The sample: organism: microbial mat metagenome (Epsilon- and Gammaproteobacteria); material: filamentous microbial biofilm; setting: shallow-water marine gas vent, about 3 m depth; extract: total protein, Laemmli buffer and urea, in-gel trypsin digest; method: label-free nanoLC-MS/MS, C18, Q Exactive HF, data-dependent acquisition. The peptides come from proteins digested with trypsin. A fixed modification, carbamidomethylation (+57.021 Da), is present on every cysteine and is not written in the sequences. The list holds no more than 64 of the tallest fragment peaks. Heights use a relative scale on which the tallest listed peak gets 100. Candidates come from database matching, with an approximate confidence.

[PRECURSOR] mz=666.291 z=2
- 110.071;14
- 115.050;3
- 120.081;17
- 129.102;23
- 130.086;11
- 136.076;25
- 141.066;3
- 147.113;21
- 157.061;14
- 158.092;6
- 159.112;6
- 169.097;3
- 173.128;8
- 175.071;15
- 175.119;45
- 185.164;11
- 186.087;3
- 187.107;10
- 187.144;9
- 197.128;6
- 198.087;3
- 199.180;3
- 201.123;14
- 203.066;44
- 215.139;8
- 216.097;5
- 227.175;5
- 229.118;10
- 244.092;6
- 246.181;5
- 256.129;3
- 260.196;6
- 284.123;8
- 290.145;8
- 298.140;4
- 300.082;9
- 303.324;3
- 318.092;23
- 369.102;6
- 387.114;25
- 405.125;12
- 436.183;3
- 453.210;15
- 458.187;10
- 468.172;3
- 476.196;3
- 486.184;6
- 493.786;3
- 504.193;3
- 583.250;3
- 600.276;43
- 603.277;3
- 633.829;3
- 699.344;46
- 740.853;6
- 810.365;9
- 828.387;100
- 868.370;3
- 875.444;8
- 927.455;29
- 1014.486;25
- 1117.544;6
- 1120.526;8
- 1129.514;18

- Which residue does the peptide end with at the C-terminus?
  R (arginine).

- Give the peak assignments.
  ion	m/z
y1	175.119
y2	290.145
y3	453.210
y4	600.276
y5	699.344
y6	828.387
y7	927.455
y8	1014.486
y9	1129.514
b2	203.066
b3	318.092
b4	405.125
b5	504.193
y1-NH3	158.092
y3-NH3	436.183
y4-NH3	583.250
b3-H2O	300.082
b4-H2O	387.114
b5-H2O	486.184
a2	175.071
a5	476.196
int(SV-CO)	159.112
int(SV-H2O)	169.097
int(SV)	187.107
int(VE-CO)	201.123
int(VE)	229.118
Imm-F	120.081
Imm-Y	136.076

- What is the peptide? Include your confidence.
  * SDDSVEVFYDR, probability 99%

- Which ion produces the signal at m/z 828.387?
  m/z 828.387 = y6; the last 6 residues (EVFYDR), charge 1+.

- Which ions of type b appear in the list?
  b2, b3, b4 and b5.

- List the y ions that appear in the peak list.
  y1, y2, y3, y4, y5, y6, y7, y8 and y9.

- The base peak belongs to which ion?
  You are looking at y6 at m/z 828.387, which corresponds to the last 6 residues (EVFYDR), charge 1+.